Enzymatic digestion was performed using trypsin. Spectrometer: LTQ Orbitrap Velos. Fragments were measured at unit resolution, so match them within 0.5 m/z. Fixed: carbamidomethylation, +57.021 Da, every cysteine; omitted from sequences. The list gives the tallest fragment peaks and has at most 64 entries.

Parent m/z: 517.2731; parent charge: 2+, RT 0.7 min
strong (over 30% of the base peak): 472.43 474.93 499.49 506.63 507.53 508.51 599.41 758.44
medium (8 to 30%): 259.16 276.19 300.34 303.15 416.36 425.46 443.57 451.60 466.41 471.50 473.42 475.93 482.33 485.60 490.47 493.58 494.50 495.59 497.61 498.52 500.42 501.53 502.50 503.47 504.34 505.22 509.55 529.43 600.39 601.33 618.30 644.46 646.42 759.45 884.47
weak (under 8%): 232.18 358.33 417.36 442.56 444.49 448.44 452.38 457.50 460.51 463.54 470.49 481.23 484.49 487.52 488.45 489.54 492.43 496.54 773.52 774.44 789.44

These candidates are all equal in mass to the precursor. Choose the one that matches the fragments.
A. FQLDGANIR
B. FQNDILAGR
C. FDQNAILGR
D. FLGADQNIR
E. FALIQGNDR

The peptide is FQNDILAGR (B). The counts of b and y ions that match are 5 for A, 10 for B, 4 for C, 4 for D and 1 for E.

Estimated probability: 99%
Annotation: 758.44 y7, 505.22 b4, 416.36 y4, 276.19 b2, 759.45 y7 M+1, 529.43 y5, 644.46 y6, 303.15 y3, 618.30 b5, 259.16 b2-NH3, 232.18 y2, 417.36 y4 M+1